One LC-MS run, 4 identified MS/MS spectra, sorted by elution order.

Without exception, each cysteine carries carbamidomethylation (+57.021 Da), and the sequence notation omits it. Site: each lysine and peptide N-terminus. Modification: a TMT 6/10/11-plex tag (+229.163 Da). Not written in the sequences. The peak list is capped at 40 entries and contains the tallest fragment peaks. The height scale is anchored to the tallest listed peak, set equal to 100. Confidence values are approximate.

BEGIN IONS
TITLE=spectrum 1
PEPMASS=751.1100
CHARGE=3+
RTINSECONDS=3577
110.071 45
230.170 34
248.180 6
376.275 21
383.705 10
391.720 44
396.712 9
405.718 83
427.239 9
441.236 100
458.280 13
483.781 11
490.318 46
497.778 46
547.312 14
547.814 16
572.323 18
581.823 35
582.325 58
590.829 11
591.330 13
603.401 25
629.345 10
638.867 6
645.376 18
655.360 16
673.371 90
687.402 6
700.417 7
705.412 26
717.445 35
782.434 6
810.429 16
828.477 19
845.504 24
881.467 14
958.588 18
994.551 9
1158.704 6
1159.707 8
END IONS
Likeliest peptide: IN(deam)NTHALVSLLQNLNK
Reliability: 95%
Other contenders: none
PTMs: deamidation on N2 | Precursor error: -0.9 ppm | Intensity explained: 81% | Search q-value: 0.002 | Protein's organism: Mus musculus | Precursor neutral mass: 2250.308 Da
Assignments: imm. H 110.071; intact tag 230.170; y1 376.275; b5-H2O^2+ 396.712; b5^2+ 405.718; b6^2+ 441.236; b2 458.280; y2 490.318; b7^2+ 497.778; b8^2+ 547.312; b8^2+ isotope 547.814; b3 572.323; b9-H2O^2+ 581.823; b9^2+ 590.829; b9^2+ isotope 591.330; y3 603.401; a4 645.376; b4-H2O 655.360; b4 673.371; y4-NH3 700.417; y4 717.445; a5 782.434; b5 810.429; y5-NH3 828.477; y5 845.504; b6 881.467; y6 958.588; b7 994.551; y8 1158.704

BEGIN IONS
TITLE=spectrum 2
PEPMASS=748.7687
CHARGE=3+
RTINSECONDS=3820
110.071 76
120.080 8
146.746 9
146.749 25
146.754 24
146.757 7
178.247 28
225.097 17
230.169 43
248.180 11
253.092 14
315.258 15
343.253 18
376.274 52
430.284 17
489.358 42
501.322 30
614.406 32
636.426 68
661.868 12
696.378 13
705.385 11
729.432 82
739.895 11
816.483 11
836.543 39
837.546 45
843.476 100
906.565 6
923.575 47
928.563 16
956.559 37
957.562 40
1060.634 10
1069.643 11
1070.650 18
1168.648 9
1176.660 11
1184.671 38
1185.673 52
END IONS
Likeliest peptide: LSALDNLLN(deam)HSSIFLK
Reliability: 95%
Other contenders: none
PTMs: deamidation on N9 | Precursor error: -3.9 ppm | Intensity explained: 78% | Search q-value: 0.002 | Protein's organism: Mus musculus | Precursor neutral mass: 2243.284 Da
Assignments: imm. H 110.071; imm. F 120.080; HS internal 225.097; intact tag 230.169; N(deam)H internal 253.092; a1 315.258; b1 343.253; y1 376.274; b2 430.284; y2 489.358; b3 501.322; b4 614.406; y3 636.426; b5 729.432; y5 836.543; b6 843.476; y6 923.575; a7 928.563; b7 956.559; b7 isotope 957.562; y7 1060.634; b8 1069.643; b9 1184.671; b9 isotope 1185.673

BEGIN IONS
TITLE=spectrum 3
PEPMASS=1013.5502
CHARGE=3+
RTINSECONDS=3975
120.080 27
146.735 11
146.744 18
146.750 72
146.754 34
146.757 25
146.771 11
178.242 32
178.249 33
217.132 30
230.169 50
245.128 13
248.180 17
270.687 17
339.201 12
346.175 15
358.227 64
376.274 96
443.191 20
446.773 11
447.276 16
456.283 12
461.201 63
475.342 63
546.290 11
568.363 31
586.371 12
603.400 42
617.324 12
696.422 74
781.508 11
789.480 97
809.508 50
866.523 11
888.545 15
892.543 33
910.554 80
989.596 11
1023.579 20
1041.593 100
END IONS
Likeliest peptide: QPIQITMPFTDIGTFETVWQVK as its M+1 isotope
Reliability: 99%
Other contenders: none
PTMs: only the fixed ones | Intensity explained: 74% | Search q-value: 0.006 | Protein's organism: Mus musculus | Precursor neutral mass: 3037.629 Da (M+1 peak)
Assignments: imm. F 120.080; PF-CO internal 217.132; intact tag 230.169; PF internal 245.128; PIQ internal 339.201; ITM internal 346.175; b1 358.227; y1 376.274; IQIT internal 456.283; PFTD internal 461.201; y2 475.342; b3 568.363; y3-NH3 586.371; y3 603.400; b4 696.422; a5 781.508; y4 789.480; b5 809.508; y5 888.545; b6-H2O 892.543; b6 910.554; y6 989.596; b7-H2O 1023.579; b7 1041.593

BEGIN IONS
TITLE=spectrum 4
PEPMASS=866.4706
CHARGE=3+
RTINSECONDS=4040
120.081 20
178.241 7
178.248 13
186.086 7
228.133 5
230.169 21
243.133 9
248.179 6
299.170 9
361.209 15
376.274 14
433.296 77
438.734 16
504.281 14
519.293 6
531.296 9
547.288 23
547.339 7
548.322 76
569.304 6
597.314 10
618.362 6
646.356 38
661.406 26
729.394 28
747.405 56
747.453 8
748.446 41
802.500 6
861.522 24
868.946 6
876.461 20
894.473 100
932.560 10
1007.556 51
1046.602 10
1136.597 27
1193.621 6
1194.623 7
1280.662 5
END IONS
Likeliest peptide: MWVTFLEGSSALNALSLN(deam)GK
Reliability: 99%
Other contenders: none
PTMs: deamidation on N18 | Precursor error: -3.0 ppm | Intensity explained: 88% | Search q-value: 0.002 | Protein's organism: Mus musculus | Precursor neutral mass: 2596.390 Da
Assignments: imm. F 120.081; NA internal 186.086; LN internal 228.133; intact tag 230.169; LE internal 243.133; ALN internal 299.170; b1 361.209; y1 376.274; y2 433.296; a2 519.293; y3-NH3 531.296; b2 547.288; y3 548.322; a3 618.362; b3 646.356; y4 661.406; b4-H2O 729.394; b4 747.405; y5 748.446; y6 861.522; b5-H2O 876.461; b5 894.473; y7 932.560; b6 1007.556; y8 1046.602; b7 1136.597; b8 1193.621; b8 isotope 1194.623; b9 1280.662

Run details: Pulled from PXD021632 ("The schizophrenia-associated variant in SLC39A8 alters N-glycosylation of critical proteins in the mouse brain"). Sample source (organism): Mus musculus. Conditions of this sample: material: cerebral cortex; time: adult; extract: N-glycopeptides (HILIC and multi-lectin enrichment, PNGase F deglycosylated); fraction: 15. Digestion protease: trypsin. The fragmentation method was HCD, and the measurements were made on Orbitrap Fusion Lumos.